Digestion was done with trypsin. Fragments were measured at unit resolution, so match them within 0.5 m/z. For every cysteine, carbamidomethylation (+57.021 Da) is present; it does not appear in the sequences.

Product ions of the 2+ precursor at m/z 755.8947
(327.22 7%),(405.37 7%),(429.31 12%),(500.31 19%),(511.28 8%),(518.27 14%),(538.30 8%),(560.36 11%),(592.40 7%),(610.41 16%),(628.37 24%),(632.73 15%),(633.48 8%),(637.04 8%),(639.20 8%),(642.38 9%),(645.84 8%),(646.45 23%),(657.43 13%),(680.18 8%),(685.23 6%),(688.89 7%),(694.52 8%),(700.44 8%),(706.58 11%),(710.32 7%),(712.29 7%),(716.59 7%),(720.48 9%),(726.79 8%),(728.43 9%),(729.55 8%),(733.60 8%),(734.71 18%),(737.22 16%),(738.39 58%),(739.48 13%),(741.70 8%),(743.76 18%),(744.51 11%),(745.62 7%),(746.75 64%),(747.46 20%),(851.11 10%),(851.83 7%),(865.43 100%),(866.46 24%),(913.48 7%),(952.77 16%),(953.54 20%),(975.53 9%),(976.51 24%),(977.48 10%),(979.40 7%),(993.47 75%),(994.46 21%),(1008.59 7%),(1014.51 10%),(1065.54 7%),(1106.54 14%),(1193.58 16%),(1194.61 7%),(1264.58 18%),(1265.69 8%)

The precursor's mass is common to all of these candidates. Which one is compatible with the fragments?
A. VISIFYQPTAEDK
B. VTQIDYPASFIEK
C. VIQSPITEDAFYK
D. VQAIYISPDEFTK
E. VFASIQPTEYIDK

Final answer: E, VFASIQPTEYIDK.

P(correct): 99%
Ions assigned:
ion	m/z
y4	538.30
y7	865.43
y8	993.47
y9	1106.54
y10	1193.58
y11	1264.58
y11(2+)	632.73
y12(2+)	706.58
b5	518.27
b6	646.45
b5-H2O	500.31
b6-H2O	628.37
precursor-H2O(2+)	746.75
y7 M+1	866.46
y8 M+1	994.46
y10 M+1	1194.61
y11 M+1	1265.69